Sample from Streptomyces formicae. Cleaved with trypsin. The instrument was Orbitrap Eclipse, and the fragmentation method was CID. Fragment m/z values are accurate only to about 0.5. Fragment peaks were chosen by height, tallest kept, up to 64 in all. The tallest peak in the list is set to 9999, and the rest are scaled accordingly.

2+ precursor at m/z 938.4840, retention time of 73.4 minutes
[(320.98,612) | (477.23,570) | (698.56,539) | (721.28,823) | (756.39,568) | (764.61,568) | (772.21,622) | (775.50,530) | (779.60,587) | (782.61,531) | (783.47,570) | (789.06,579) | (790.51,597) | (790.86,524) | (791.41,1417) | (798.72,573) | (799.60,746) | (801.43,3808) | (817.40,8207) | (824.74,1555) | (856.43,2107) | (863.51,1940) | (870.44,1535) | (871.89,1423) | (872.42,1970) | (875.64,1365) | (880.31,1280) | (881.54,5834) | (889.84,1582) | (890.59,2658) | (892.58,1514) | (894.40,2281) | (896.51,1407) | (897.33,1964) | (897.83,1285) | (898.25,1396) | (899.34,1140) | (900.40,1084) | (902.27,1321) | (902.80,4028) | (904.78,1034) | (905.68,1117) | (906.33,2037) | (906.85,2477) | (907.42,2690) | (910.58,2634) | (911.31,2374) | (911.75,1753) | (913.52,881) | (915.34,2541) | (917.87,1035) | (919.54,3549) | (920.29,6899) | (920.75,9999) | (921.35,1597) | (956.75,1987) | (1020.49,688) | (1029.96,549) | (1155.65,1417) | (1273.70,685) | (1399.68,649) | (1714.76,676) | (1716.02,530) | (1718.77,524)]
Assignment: [+304.2071]-GDEDEAVASLPAELR, probability 90%
Molecular formula: C73[13C]7H131N19[15N]2O30; Explained intensity: 7%; From protein: Phosphatidylinositol alpha-mannosyltransferase (KY5_1309c, A0A291Q497); Order taken from the database: G1-D2, E3-D4, E5-V7, A8-S9, L10-R15
Fragment assignments:
[(320.98,612) "?" | (477.23,570) "b2" | (698.56,539) "y6" | (721.28,823) "b4" | (756.39,568) "?" | (764.61,568) "?" | (772.21,622) "?" | (775.50,530) "?" | (779.60,587) "?" | (782.61,531) "?" | (783.47,570) "?" | (789.06,579) "?" | (790.51,597) "?" | (790.86,524) "?" | (791.41,1417) "?" | (798.72,573) "?" | (799.60,746) "?" | (801.43,3808) "?" | (817.40,8207) "?" | (824.74,1555) "?" | (856.43,2107) "y8" | (863.51,1940) "?" | (870.44,1535) "?" | (871.89,1423) "?" | (872.42,1970) "?" | (875.64,1365) "?" | (880.31,1280) "?" | (881.54,5834) "?" | (889.84,1582) "?" | (890.59,2658) "?" | (892.58,1514) "?" | (894.40,2281) "?" | (896.51,1407) "?" | (897.33,1964) "?" | (897.83,1285) "?" | (898.25,1396) "?" | (899.34,1140) "?" | (900.40,1084) "?" | (902.27,1321) "?" | (902.80,4028) "?" | (904.78,1034) "?" | (905.68,1117) "?" | (906.33,2037) "?" | (906.85,2477) "?" | (907.42,2690) "?" | (910.58,2634) "?" | (911.31,2374) "?" | (911.75,1753) "?" | (913.52,881) "?" | (915.34,2541) "?" | (917.87,1035) "?" | (919.54,3549) "?" | (920.29,6899) "?" | (920.75,9999) "?" | (921.35,1597) "?" | (956.75,1987) "?" | (1020.49,688) "b7" | (1029.96,549) "?" | (1155.65,1417) "y11" | (1273.70,685) "b10-H2O" | (1399.68,649) "y13" | (1714.76,676) "?" | (1716.02,530) "?" | (1718.77,524) "?"]